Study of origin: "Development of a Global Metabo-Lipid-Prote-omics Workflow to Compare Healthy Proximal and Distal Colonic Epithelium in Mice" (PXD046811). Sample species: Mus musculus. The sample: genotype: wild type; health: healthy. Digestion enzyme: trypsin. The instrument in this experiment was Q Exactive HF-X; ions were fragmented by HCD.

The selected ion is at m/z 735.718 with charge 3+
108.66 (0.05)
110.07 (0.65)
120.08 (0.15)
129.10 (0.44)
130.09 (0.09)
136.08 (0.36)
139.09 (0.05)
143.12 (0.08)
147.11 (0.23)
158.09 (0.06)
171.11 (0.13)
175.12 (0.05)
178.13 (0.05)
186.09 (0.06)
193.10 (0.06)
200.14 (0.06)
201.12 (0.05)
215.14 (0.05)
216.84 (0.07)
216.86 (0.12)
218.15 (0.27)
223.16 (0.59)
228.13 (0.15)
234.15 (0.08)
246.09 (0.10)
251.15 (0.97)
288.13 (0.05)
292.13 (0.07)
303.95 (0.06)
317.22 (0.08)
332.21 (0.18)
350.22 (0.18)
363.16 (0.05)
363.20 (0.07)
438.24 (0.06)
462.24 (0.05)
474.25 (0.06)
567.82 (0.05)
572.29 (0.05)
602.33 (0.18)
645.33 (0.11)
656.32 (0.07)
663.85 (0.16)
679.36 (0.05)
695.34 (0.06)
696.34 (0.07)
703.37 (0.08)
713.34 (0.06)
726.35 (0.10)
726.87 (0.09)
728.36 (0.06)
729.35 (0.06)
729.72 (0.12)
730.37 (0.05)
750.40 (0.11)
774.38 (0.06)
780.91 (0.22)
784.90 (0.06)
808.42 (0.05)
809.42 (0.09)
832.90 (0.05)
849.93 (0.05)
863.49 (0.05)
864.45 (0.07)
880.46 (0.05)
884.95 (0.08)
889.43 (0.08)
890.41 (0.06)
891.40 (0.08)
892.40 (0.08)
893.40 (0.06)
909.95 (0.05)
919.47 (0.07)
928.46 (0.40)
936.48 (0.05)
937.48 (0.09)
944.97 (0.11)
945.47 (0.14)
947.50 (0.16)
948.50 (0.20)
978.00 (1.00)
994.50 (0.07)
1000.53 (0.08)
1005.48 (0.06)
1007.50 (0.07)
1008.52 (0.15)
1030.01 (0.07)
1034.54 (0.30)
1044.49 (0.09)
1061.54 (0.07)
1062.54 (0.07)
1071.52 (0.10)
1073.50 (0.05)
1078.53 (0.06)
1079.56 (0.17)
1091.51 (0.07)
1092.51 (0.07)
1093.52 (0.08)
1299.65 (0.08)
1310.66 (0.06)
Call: HLVSAELEVRPAEEPC(cam)AVAK
Est. probability: 99%
Could also be: nothing close
Monoisotopic mass: 2204.1260 Da; Share of listed intensity explained: 56%; Bonds covered: 13 of 19; From protein: Ribosome-releasing factor 2, mitochondrial (Gfm2, Q8R2Q4); Residues: 586-605; Organism: Mus musculus; Order not shown by the fragments: A5-E6, V9-R10, P11-E13, P15-A17
Fragment annotation:
- 147.11: y1
- 218.15: y2
- 317.22: y3
- 645.33: y6
- 774.38: y7
- 1071.52: y10
- 663.85: y12++
- 728.36: y13++
- 784.90: y14++
- 884.95: y16++
- 928.46: y17++
- 978.00: y18++
- 1034.54: y19++
- 251.15: b2
- 350.22: b3
- 750.40: b7
- 567.82: b10++
- 780.91: b14++
- 944.97: b17++
- 994.50: b18++
- 1030.01: b19++
- 129.10: y1-H2O
- 130.09: y1-NH3
- 200.14: y2-H2O
- 201.12: y2-NH3
- 919.47: y17-H2O++
- 332.21: b3-H2O
- 223.16: a2
- 729.72: parent-H2O+++
- 110.07: immonium H
- 945.47: b17++ M+1
Probably co-isolated: VAGYAAQLEQYQK (2+), giving b2 171.11, b3 228.13, y3 438.24, y5 695.34, y6 808.42, y7 936.48